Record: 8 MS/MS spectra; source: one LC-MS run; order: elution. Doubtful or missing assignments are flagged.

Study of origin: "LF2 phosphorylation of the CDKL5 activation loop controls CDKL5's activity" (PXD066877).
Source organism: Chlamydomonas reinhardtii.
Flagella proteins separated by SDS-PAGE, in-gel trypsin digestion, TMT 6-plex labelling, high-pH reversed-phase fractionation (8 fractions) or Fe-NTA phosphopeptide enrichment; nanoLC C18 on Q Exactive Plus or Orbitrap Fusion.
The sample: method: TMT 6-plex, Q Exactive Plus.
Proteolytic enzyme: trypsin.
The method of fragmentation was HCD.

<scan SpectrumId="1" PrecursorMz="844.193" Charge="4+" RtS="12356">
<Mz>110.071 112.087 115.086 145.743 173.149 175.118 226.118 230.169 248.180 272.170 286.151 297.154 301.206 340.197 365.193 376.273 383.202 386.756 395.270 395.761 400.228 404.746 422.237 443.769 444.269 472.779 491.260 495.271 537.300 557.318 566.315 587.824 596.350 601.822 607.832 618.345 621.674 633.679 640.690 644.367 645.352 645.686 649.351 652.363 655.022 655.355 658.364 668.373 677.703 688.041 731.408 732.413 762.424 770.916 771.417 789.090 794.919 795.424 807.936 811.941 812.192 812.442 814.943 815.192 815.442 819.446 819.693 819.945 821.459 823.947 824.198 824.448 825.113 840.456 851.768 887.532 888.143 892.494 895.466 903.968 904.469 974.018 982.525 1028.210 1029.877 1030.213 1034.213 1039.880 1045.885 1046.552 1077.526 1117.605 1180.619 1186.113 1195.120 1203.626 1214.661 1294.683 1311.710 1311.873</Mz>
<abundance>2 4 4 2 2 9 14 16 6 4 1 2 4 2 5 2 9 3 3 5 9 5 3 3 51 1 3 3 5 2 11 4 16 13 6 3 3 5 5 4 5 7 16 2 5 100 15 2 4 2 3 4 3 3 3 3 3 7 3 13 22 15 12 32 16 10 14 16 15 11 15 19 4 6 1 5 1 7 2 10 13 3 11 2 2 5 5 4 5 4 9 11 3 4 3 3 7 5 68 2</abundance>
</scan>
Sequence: (tmt)-AGGK(tmt)DGEELPQRPST(ph)PPPQAPQPVPQR with an M+1 precursor (prob. 65%); alternatively (tmt)-AGGK(tmt)DGEELPQRPS(ph)TPPPQAPQPVPQR with an M+1 precursor (prob. 35%)
These differ only in where the modification sits.
Explained peaks for the leading candidate: y1 175.118, y3 400.228, y5 596.350, y7 821.459, y8 892.494, y10 1117.605, y11 1214.661, y11^2 607.832, y12 1311.710, b1 301.206, b4^2 386.756, b5 887.532, b5^2 444.269, b6^2 472.779, b7^2 537.300, b8^2 601.822, b9^2 658.364, b11^2 770.916, b12^3 566.315, y2-NH3 286.151, y3-NH3 383.202, y12-NH3 1294.683, b12-NH3^2 840.456, b15-H3PO4^2 982.525, prec-H3PO4^4 819.446, internal PQA 297.154, internal PQPV 422.237, internal PPPQA 491.260, imm R-NH3 112.087, cleaved tag 230.169, b11^2+i 771.417, prec-H3PO4^4+i 819.693, prec-H3PO4^4+2i 819.945

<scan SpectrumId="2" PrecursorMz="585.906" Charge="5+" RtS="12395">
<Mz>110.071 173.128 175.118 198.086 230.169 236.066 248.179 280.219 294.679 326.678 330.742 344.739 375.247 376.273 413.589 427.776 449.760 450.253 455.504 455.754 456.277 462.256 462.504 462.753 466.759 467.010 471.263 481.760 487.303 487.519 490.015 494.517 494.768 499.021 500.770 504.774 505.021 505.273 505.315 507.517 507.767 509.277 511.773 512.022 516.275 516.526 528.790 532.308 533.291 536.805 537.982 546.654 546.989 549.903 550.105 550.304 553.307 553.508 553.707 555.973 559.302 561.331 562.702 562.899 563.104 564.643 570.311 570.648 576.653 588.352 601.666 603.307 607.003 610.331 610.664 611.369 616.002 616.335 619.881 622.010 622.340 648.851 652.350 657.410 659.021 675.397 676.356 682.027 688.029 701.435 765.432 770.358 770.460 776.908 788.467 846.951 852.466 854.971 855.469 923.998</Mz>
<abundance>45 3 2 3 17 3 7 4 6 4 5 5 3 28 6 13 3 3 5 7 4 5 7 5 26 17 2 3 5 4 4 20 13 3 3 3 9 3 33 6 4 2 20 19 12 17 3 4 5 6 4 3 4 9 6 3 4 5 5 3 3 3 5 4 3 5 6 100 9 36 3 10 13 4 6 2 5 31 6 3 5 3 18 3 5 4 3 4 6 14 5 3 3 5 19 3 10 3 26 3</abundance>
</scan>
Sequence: (tmt)-K(tmt)TPS(ph)LRDQPMDHQSLM(ox)EK(tmt) with an M+1 precursor (prob. 85%); alternatively (tmt)-K(tmt)T(ph)PSLRDQPMDHQSLM(ox)EK(tmt) with an M+1 precursor (prob. 15%)
These differ only in where the modification sits.
PTMs: a TMT 6/10/11-plex tag on the N-terminus, a TMT 6/10/11-plex tag on K1, phosphorylation on S4, oxidation on M16 and a TMT 6/10/11-plex tag on K18
Formula: C113[13C]12H210N30[15N]3O40PS2
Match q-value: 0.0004
Explained peaks for the leading candidate: y1 376.273, y2 505.315, y3 652.350, y3^2 326.678, y4 765.432, y5 852.466, b2^2 344.739, b10^2 846.951, b11^3 603.307, y2-H2O 487.303, y3-CH4SO 588.352, y3-CH4SO^2 294.679, y4-CH4SO 701.435, y5-CH4SO 788.467, y6-H2O^2 481.760, b4-H3PO4^2 427.776, b7-H3PO4^2 619.881, b11-H3PO4^2 855.469, b12-H3PO4^2 923.998, imm H 110.071, cleaved tag 230.169

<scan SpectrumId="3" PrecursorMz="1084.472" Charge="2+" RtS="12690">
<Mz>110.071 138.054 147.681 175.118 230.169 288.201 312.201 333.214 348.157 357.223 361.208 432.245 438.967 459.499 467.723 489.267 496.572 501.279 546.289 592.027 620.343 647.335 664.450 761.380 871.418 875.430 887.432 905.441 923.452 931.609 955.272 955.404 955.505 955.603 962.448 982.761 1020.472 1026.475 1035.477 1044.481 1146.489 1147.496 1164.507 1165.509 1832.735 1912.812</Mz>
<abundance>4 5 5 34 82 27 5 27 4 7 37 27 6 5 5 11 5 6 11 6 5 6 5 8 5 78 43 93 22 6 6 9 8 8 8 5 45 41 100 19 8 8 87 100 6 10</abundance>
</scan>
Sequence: (tmt)-MAGGTGGGGSSDPYSGGSS(ph)LR with an M+1 precursor (prob. 85%); alternatively (tmt)-MAGGTGGGGSSDPYSGGS(ph)SLR with an M+1 precursor (prob. 10%)
These differ only in where the modification sits.
PTMs: a TMT 6/10/11-plex tag on the N-terminus and phosphorylation on S19
Formula: C81[13C]4H137N25[15N]O36PS
Explained peaks for the leading candidate: y1 175.118, y2 288.201, b1 361.208, b2 432.245, b3 489.267, b4 546.289, b5 647.335, b7 761.380, b10 962.448, b12 1164.507, y3-H3PO4 357.223, y5-H3PO4 501.279, y9-H3PO4 905.441, y10-H3PO4 1020.472, b12-H2O 1146.489, a1 333.214, cleaved tag 230.169, b12-H2O+i 1147.496, b12+i 1165.509

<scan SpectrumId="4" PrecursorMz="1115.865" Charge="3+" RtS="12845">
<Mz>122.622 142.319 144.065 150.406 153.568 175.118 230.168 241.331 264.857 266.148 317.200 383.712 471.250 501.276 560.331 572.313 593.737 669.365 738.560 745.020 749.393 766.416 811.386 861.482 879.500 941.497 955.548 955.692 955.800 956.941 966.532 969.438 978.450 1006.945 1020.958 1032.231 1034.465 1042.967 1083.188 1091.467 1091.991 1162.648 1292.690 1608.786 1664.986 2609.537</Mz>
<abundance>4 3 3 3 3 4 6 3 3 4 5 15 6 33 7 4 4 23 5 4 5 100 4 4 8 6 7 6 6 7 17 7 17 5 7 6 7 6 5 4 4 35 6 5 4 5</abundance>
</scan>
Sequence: (tmt)-SSRPNTS(ph)GGGAAEQQGSGDEPVSLPPAPGATR with an M+1 precursor (prob. 50%); alternatively (tmt)-SSRPNT(ph)SGGGAAEQQGSGDEPVSLPPAPGATR with an M+1 precursor (prob. 20%); alternatively (tmt)-SSRPNTSGGGAAEQQGS(ph)GDEPVSLPPAPGATR with an M+1 precursor (prob. 15%)
These differ only in where the modification sits.
Explained peaks for the leading candidate: y1 175.118, y5 501.276, y6 572.313, y7 669.365, y8 766.416, y8^2 383.712, y9 879.500, y10 966.532, y12 1162.648, b1 317.200, b3 560.331, y8-NH3 749.393, y9-H2O 861.482, b7-H3PO4 941.497, b7-H3PO4^2 471.250, b19-H3PO4^2 978.450, b20-H3PO4^2 1042.967, internal PPA 266.148, cleaved tag 230.168

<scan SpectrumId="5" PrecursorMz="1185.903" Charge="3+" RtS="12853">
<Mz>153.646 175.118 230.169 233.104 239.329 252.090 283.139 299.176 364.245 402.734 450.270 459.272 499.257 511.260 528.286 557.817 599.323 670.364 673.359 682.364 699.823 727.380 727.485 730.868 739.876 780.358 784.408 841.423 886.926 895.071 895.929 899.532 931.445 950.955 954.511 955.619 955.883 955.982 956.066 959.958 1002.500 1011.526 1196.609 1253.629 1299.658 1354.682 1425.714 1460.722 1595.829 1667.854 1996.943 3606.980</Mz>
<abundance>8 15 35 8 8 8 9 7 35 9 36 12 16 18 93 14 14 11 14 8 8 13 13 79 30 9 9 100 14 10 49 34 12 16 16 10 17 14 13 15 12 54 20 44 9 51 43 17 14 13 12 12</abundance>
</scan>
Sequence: (tmt)-AK(tmt)S(ph)GDGGTSSGN(deam)GTGDAGLATGGQGLGGGAAPGQAR with an M+1 precursor (prob. 90%)
PTMs: a TMT 6/10/11-plex tag on the N-terminus, a TMT 6/10/11-plex tag on K2, phosphorylation on S3 and deamidation on N12
Formula: C134[13C]8H235N44[15N]2O58P
Explained peaks: y1 175.118, y5 528.286, y6 599.323, y7 670.364, y8 727.380, y9 784.408, y10 841.423, y11 954.511, y12 1011.526, y14 1196.609, y15 1253.629, y16 1354.682, y17 1425.714, y19 1595.829, b5^2 499.257, y5-NH3 511.260, b3-H3PO4 727.485, b3-H3PO4^2 364.245, b5-H3PO4 899.532, b5-H3PO4^2 450.270, b8-H3PO4^2 557.817, b11-H3PO4^2 673.359, b12-H3PO4 1460.722, b12-H3PO4^2 730.868, b16-H3PO4^2 895.929, b17-H3PO4^2 931.445, b18-H3PO4^2 959.958, internal PGQ 283.139, cleaved tag 230.169

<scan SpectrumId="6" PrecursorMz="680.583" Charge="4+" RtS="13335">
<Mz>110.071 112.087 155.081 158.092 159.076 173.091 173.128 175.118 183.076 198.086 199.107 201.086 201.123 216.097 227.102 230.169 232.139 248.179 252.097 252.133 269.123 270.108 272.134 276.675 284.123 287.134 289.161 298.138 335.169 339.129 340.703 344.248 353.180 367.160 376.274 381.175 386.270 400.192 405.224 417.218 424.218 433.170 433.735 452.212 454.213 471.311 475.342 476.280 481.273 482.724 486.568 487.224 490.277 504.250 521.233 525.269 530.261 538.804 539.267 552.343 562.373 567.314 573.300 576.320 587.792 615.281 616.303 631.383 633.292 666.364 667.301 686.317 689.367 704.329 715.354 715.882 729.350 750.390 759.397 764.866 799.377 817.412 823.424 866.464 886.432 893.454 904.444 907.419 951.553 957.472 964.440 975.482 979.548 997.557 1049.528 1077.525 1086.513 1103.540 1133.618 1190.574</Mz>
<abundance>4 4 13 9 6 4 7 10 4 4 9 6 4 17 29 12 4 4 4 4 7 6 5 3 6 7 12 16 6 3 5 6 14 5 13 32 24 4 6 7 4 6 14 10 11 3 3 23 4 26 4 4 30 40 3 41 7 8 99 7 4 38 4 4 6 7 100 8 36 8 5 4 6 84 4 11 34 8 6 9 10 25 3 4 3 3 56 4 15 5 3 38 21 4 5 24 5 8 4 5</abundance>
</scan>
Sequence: (tmt)-RPS(ph)QEGLPGPEASQASLAESQGGR with an M+1 precursor (prob. 99%)
PTMs: a TMT 6/10/11-plex tag on the N-terminus and phosphorylation on S3
Formula: C106[13C]4H182N34[15N]O43P
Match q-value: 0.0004
Explained peaks: y1 175.118, y2 232.139, y3 289.161, y4 417.218, y5 504.250, y6 633.292, y7 704.329, y8 817.412, y9 904.444, y10 975.482, y11 1103.540, y12 1190.574, b1 386.270, b5 907.419, b5^2 454.213, b6 964.440, b6^2 482.724, b7 1077.525, b7^2 539.267, b8^2 587.792, b9^2 616.303, b11^2 729.350, b12^2 764.866, y1-NH3 158.092, y3-NH3 272.134, y4-NH3 400.192, y5-NH3 487.224, y6-H2O 615.281, y7-H2O 686.317, y9-H2O 886.432, y10-H2O 957.472, y11-NH3 1086.513, b3-H3PO4 552.343, b3-H3PO4^2 276.675, b4-H3PO4^2 340.703, b4-NH3^2 381.175, b5-H3PO4^2 405.224, b6-H3PO4 866.464, b6-H3PO4^2 433.735, b7-H3PO4 979.548, b7-H3PO4^2 490.277, b7-H2O^2 530.261, b8-H3PO4^2 538.804, b9-H3PO4 1133.618, b9-H3PO4^2 567.314, b12-H3PO4^2 715.882, b13-H3PO4^2 759.397, b13-H2O^2 799.377, b14-H3PO4^2 823.424, a7 1049.528, internal PG 155.081, internal AS 159.076, internal EA-CO 173.091, internal SL-CO 173.128, internal EA-H2O 183.076, internal SQ-H2O 198.086, internal PE-CO 199.107, internal EA 201.086, internal SL 201.123, internal SQ 216.097, internal PE 227.102, internal PGP 252.133, internal ASQ-H2O 269.123, internal GPE 284.123, internal ASQ 287.134, internal PEA 298.138, internal PGPEA 452.212, imm R-NH3 112.087, cleaved tag 230.169

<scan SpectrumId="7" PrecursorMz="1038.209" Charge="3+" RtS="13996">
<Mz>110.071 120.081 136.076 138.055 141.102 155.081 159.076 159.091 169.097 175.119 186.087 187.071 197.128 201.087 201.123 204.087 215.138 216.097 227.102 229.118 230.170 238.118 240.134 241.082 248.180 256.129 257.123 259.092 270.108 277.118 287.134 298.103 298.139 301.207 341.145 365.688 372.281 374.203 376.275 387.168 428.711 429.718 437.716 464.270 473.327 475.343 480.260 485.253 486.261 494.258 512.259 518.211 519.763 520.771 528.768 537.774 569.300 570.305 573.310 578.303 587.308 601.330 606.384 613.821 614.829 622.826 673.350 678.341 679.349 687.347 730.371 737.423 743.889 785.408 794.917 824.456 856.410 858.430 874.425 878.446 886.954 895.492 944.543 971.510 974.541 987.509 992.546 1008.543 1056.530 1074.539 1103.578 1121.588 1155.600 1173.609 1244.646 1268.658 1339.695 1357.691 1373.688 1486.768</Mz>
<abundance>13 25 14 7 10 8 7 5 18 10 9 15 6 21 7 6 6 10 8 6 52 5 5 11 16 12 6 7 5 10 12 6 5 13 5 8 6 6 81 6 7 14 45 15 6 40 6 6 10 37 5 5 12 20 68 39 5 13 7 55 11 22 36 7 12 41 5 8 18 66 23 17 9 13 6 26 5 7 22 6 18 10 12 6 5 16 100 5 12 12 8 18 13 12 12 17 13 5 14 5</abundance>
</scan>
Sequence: (tmt)-AYH(ox)EQLSVAEITNAAFEPASMMVK(tmt) with an M+1 precursor (prob. 90%)
PTMs: a TMT 6/10/11-plex tag on the N-terminus, oxidation on H3 and a TMT 6/10/11-plex tag on K24
Formula: C132[13C]8H221N31[15N]2O42S2
Explained peaks: y1 376.275, y2 475.343, y3 606.384, y4 737.423, y5 824.456, y6 895.492, y7 992.546, y8 1121.588, y9 1268.658, y10 1339.695, b1 301.207, b2 464.270, b5 874.425, b5^2 437.716, b6 987.509, b6^2 494.258, b7 1074.539, b7^2 537.774, b8 1173.609, b8^2 587.308, b9 1244.646, b9^2 622.826, b10 1373.688, b10^2 687.347, b11 1486.768, b11^2 743.889, b14^2 886.954, y7-H2O 974.541, y8-H2O 1103.578, b5-H2O 856.410, b5-H2O^2 428.711, b6-H2O^2 485.253, b7-H2O 1056.530, b7-H2O^2 528.768, b8-H2O 1155.600, b8-H2O^2 578.303, b9-H2O^2 613.821, b10-H2O^2 678.341, b12-H2O^2 785.408, b14-NH3^2 878.446, internal PA-CO 141.102, internal AS 159.076, internal PA 169.097, internal NA 186.087, internal IT-H2O 197.128, internal AE 201.087, internal LS 201.123, internal IT 215.138, internal TN 216.097, internal EP 227.102, internal PAS-H2O 238.118, internal PAS 256.129, internal NAA 257.123, internal FE 277.118, internal TNA 287.134, internal EPA 298.139, internal PASM 387.168, internal PASMM 518.211, imm H 110.071, imm F 120.081, imm Y 136.076, cleaved tag 230.170

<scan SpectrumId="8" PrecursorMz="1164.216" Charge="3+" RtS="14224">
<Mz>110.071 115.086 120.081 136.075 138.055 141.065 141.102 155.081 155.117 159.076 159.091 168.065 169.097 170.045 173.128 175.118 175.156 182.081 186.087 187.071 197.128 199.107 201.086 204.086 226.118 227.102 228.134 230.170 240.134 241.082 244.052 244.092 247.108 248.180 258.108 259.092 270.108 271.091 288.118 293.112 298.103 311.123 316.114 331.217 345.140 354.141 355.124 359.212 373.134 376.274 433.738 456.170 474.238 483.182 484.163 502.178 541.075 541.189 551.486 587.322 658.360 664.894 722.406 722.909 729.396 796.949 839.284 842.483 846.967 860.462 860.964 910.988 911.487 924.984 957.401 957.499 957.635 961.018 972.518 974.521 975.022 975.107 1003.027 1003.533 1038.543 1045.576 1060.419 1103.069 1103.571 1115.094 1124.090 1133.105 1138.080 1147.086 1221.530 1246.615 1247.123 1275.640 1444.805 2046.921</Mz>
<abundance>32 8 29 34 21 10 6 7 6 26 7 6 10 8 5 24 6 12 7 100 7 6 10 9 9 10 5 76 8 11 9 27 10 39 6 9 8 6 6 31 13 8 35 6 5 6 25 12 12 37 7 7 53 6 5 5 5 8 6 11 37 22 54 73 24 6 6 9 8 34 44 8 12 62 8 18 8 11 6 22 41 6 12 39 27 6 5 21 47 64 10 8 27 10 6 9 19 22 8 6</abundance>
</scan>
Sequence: (tmt)-EDLAALEK(tmt)DFEEVGAESAEGAGEGEGEEY with an M+2 precursor (prob. 99%)
PTMs: a TMT 6/10/11-plex tag on the N-terminus and a TMT 6/10/11-plex tag on K8
Formula: C143[13C]8H228N32[15N]2O60
Explained peaks: y1 182.081, y2 311.123, b1 359.212, b2 474.238, b3 587.322, b4 658.360, b5 729.396, b6 842.483, b8^2 664.894, b9^2 722.406, b11^2 860.462, b12^2 924.984, b13^2 974.521, b14^2 1003.027, b15^2 1038.543, b16^2 1103.069, b19^2 1246.615, y2-H2O 293.112, b17-NH3^2 1138.080, a1 331.217, internal GAG 186.087, internal VGA 228.134, internal GEG 244.092, internal GAE 258.108, internal AES-H2O 270.108, internal AES 288.118, internal EGE-H2O 298.103, internal EGE 316.114, internal GAES 345.140, internal GEGE 373.134, imm F 120.081, imm Y 136.075, cleaved tag 230.170, b9^2+i 722.909, b11^2+i 860.964, b13^2+i 975.022, b14^2+i 1003.533, b16^2+i 1103.571, b19^2+i 1247.123